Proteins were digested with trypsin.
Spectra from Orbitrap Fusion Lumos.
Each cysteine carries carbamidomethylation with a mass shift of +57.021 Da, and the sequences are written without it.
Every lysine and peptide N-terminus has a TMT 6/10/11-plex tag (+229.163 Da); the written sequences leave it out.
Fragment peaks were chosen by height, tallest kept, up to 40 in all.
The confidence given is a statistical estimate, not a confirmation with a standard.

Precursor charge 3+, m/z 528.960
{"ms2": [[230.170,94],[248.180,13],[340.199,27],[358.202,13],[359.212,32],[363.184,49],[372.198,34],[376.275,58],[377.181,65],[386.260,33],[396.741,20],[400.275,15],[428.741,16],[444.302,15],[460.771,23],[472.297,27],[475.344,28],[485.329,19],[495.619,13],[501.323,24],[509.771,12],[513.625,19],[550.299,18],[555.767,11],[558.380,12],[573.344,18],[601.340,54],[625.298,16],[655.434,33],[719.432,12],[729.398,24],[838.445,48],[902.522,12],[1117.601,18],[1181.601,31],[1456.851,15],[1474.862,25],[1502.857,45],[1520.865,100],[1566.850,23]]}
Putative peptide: unknown